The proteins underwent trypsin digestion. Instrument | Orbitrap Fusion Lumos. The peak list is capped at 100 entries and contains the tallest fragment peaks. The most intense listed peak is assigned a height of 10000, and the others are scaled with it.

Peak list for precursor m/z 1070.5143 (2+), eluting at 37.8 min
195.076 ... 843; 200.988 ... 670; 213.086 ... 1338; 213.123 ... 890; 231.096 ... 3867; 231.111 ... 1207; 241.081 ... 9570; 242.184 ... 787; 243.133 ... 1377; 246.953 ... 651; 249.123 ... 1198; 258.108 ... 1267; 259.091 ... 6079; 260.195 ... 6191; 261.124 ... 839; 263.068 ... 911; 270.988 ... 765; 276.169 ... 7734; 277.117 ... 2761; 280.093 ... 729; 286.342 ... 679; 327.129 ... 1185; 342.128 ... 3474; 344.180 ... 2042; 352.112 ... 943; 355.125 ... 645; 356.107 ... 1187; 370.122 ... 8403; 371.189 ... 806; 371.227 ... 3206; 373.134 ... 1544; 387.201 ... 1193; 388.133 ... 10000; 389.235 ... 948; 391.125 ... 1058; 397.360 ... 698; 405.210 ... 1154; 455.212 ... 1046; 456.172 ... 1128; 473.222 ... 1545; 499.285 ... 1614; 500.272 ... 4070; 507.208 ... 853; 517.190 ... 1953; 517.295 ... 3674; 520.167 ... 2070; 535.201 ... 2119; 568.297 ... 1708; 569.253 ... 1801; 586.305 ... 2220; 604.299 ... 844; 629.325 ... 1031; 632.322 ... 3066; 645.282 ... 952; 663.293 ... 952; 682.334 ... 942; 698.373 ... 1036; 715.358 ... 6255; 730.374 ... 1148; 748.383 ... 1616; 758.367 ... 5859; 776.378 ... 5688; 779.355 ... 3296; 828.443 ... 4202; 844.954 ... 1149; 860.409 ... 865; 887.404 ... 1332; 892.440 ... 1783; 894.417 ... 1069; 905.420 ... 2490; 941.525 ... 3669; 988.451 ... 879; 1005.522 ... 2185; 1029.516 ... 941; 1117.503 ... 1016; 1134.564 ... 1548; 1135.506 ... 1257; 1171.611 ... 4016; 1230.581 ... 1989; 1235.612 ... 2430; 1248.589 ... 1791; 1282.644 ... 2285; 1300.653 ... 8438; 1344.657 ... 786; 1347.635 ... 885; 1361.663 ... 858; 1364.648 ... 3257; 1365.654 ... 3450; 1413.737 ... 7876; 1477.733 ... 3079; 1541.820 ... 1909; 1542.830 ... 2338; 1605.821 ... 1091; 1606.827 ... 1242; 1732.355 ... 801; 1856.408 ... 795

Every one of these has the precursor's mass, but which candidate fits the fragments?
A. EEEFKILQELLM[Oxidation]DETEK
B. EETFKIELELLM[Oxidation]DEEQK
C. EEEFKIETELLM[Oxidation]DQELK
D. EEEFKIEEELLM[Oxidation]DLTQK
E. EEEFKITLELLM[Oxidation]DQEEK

The answer is C. The b and y ion matches total 8 for A, 4 for B, 21 for C, 10 for D and 9 for E.

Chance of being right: 0.99
Fragment matches: y2 at 260.195; y3 at 389.235; y4 at 517.295; y5 at 632.322; y6 at 779.355; y7 at 892.440; y8 at 1005.522; y9 at 1134.564; y10 at 1235.612; y11 at 1364.648; y12 at 1477.733; y13 at 1605.821; b2 at 259.091; b3 at 388.133; b4 at 535.201; b5 at 663.293; b6 at 776.378; b7 at 905.420; b9 at 1135.506; b10 at 1248.589; b11 at 1361.663; y2-H2O at 242.184; y3-H2O at 371.227; y4-H2O at 499.285; y4-NH3 at 500.272; y6-CH4SO at 715.358; y7-CH4SO at 828.443; y8-CH4SO at 941.525; y10-CH4SO at 1171.611; y11-CH4SO at 1300.653; y11-NH3 at 1347.635; y12-CH4SO at 1413.737; b2-H2O at 241.081; b3-H2O at 370.122; b4-H2O at 517.190; b5-H2O at 645.282; b6-H2O at 758.367; b7-H2O at 887.404; b8-H2O at 988.451; b9-H2O at 1117.503; b10-H2O at 1230.581; b11-NH3 at 1344.657; a2 at 231.096; a4 at 507.208; a6 at 748.383; int. IE at 243.133; int. EF-CO at 249.123; int. QE at 258.108; int. LM[Oxidation] at 261.124; int. M[Oxidation]D at 263.068; int. FK at 276.169; int. EF at 277.117; int. IET at 344.180; int. DQE-H2O at 355.125; int. QEL at 371.189; int. DQE at 373.134; int. EFK-H2O at 387.201; int. M[Oxidation]DQ at 391.125; int. EFK at 405.210; int. IETE at 473.222; int. M[Oxidation]DQE at 520.167; y11 isotope at 1365.654; y13 isotope at 1606.827